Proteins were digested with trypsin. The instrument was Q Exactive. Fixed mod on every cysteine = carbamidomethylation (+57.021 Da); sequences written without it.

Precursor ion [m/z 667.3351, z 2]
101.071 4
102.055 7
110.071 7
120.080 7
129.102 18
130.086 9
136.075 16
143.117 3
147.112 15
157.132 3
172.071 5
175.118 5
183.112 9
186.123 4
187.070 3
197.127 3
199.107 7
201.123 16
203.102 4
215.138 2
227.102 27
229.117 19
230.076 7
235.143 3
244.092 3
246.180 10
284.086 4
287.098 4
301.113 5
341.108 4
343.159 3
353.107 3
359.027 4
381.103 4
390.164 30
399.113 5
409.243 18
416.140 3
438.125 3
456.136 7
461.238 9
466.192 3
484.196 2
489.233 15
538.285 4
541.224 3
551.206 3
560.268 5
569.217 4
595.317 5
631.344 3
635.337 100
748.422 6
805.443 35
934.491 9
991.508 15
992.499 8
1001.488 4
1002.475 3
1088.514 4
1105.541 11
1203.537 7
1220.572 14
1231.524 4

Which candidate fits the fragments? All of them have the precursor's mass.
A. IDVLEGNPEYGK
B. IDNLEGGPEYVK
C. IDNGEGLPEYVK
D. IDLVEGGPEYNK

IDNGEGLPEYVK (C).

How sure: 99%
Marked peaks:
immonium E	102.055
y1-H2O	129.102
y1-NH3	130.086
immonium Y	136.075
y1	147.112
int NG	172.071
int GE	187.070
int PE-CO	199.107
a2	201.123
int PE	227.102
b2	229.117
int DN	230.076
int GEG	244.092
y2	246.180
int DNG	287.098
int NGE	301.113
b3	343.159
int PEY	390.164
y3	409.243
int DNGE	416.140
int PEYV	489.233
y4	538.285
b6-NH3	569.217
y5	635.337
y6	748.422
y7	805.443
y8	934.491
y9	991.508
y10-NH3	1088.514
y10	1105.541
y11	1220.572